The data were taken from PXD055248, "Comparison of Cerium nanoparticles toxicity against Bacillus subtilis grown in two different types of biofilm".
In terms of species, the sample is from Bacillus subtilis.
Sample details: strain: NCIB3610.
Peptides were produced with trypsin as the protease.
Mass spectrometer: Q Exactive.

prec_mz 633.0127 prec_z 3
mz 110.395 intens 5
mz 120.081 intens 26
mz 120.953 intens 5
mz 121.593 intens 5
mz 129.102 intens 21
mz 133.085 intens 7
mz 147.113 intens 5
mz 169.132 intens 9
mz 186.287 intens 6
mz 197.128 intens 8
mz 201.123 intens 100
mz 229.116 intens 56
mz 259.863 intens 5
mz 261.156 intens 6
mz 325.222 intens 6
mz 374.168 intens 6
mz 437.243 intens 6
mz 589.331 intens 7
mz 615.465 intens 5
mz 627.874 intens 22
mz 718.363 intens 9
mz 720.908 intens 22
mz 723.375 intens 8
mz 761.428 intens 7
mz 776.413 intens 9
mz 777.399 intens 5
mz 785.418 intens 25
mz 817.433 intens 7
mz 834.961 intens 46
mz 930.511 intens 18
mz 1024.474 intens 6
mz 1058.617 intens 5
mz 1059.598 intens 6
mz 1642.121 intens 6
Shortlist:
* DIVEGEPVKLVETLAER (prob. 99%)
Monoisotopic mass: 1896.0204 Da
Intensity explained: 70%
Cleavages seen: 9 of 16
Protein's organism: Bacillus subtilis
Residues the ladder does not order: D1-I2, G5-E6, P7-V8, T13-R17
Peak identities: 169.132 is int PV-CO; 197.128 is int PV; 201.123 is a2; 229.116 is b2; 325.222 is int PVK; 589.331 is y5; 627.874 is y11^2+; 718.363 is y6; 720.908 is y13^2+; 776.413 is y14-H2O^2+; 785.418 is y14^2+; 817.433 is y7; 834.961 is y15^2+; 930.511 is y8; 1058.617 is y9